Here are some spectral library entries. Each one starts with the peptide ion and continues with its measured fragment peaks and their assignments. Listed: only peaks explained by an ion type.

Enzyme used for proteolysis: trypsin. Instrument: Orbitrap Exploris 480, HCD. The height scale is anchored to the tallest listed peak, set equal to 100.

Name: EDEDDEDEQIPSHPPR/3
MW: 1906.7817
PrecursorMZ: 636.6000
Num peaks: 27
110.071 13 immonium H
175.119 15 y1
217.081 10 a2
227.066 24 b2-18
240.098 4 EQ-18 internal
245.077 24 b2
253.645 5 y4^2+
258.108 4 EQ internal
272.171 4 y2
342.093 6 DED-18 internal
345.687 22 y6^2+
356.108 7 b3-18
360.103 7 DED internal
369.224 38 y3
373.135 13 DEQ internal
402.230 5 y7^2+
471.135 5 b4-18
475.130 4 DEDD internal
586.163 6 b5-18
588.292 6 y10^2+
593.315 5 y5
643.810 4 y11-18^2+
652.816 5 y11^2+
690.367 100 y6
767.842 6 y13^2+
803.450 13 y7
931.510 4 y8
Match confidence: 99%

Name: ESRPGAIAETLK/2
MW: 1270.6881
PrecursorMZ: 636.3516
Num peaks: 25
129.102 99 y1-18
130.086 58 y1-17
147.113 100 y1
201.087 9 AE internal
260.197 38 y2
361.244 28 y3
373.182 28 b3
391.711 17 b8^2+
456.233 11 b9^2+
497.752 16 b10-18^2+
506.757 11 b10^2+
561.323 9 y5
571.828 27 y11^2+
627.346 64 precursor-18^2+
711.377 34 b7
754.420 9 a8
782.415 42 b8
883.464 17 a9
899.526 25 y9
911.456 68 b9
984.508 21 a10
994.498 26 b10-18
1012.501 56 b10
1097.596 37 a11
1125.588 46 b11
Match confidence: 99%